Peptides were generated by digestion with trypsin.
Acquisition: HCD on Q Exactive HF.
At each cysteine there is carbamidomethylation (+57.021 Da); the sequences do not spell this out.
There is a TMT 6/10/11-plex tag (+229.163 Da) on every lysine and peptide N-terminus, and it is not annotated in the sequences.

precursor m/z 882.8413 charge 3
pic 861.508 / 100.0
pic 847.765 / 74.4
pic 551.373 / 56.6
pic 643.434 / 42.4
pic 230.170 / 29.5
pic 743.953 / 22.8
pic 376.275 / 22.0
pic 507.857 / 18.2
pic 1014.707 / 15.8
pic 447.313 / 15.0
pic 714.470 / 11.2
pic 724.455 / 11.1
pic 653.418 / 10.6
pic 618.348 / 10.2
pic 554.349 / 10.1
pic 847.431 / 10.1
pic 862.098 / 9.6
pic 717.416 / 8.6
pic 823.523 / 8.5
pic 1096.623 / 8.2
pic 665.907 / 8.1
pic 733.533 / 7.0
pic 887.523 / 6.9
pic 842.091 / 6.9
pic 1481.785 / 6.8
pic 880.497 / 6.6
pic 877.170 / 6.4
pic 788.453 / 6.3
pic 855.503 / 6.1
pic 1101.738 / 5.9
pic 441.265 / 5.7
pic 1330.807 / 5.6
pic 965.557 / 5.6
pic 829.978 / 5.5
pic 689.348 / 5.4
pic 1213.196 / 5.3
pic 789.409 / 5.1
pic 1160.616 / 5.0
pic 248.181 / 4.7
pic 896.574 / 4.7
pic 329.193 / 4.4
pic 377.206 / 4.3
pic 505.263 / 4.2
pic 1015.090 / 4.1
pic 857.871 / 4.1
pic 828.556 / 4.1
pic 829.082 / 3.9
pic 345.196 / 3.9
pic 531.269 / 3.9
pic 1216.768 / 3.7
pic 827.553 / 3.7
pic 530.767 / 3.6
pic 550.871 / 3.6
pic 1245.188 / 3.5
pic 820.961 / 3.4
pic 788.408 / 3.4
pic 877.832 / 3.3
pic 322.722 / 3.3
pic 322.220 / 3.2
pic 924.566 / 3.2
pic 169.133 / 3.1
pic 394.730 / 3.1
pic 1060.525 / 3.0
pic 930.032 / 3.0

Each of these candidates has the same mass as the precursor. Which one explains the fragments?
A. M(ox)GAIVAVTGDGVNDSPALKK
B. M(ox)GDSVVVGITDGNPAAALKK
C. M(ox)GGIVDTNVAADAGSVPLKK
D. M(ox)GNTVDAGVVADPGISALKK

A (M(ox)GAIVAVTGDGVNDSPALKK). b and y ion matches: 22 for A, 3 for B, 3 for C and 3 for D.

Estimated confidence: very high, 99%
Identified fragments: 230.17 = whole tag | 376.28 = y1 | 377.21 = b1 | 441.27 = b3-CH4SO | 505.26 = b3 | 507.86 = y5^2+ | 551.37 = y6^2+ | 554.35 = b4-CH4SO | 618.35 = b4 | 653.42 = b5-CH4SO | 665.91 = y8^2+ | 717.42 = b5 | 724.46 = b6-CH4SO | 733.53 = y2 | 743.95 = y10^2+ | 788.45 = b6 | 823.52 = b7-CH4SO | 829.98 = y12^2+ | 861.51 = precursor-CH4SO^3+ | 877.17 = precursor-NH3^3+ | 880.50 = y13^2+ | 887.52 = b7 | 924.57 = b8-CH4SO | 930.03 = y14^2+ | 965.56 = y15^2+ | 1014.71 = y5 | 1015.09 = y16^2+ | 1096.62 = b10-CH4SO | 1101.74 = y6 | 1160.62 = b10 | 1216.77 = y7 | 1330.81 = y8 | 1481.79 = b14-CH4SO